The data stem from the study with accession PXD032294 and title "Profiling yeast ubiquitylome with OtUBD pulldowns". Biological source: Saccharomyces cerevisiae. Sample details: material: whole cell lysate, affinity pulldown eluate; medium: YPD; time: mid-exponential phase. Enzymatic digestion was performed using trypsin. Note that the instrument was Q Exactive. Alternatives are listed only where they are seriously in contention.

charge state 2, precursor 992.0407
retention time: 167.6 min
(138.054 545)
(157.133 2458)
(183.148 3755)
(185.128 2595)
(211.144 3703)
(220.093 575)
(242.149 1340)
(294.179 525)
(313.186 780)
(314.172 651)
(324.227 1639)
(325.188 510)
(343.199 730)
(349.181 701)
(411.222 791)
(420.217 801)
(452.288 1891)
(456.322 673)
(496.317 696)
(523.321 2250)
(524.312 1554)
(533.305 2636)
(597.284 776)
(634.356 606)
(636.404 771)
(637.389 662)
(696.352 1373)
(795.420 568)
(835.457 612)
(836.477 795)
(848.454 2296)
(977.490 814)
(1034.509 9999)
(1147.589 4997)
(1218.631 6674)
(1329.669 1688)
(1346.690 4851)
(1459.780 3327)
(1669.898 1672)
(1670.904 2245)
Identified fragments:
a2	157.133
int. PI-CO	183.148
b2	185.128
int. PI	211.144
int. IQ	242.149
int. IQA	313.186
b3	314.172
int. PII	324.227
y3	349.181
b4	411.222
y4	420.217
int. PIIQ	452.288
int. PIIQA	523.321
b5	524.312
y5	533.305
int. PIIQAI	636.404
b6	637.389
y16^2	835.457
b8	836.477
y8	848.454
y9	977.490
y10	1034.509
y11	1147.589
y12	1218.631
y13-NH3	1329.669
y13	1346.690
y14	1459.780
y16	1669.898
y16 iso1	1670.904
Possible peptides:
- ALEPIIQAIGESLDIASSR (99%)
PTMs: none
Formula: C86H147N23O30
Monoisotopic mass: 1982.0684 Da
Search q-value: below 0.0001
From protein: Midasin (MDN1, Q12019)
Species: Saccharomyces cerevisiae
Precursor neutral mass: 1982.067 Da
Residues the ladder does not order: A1-L2, S12-D14, S17-R19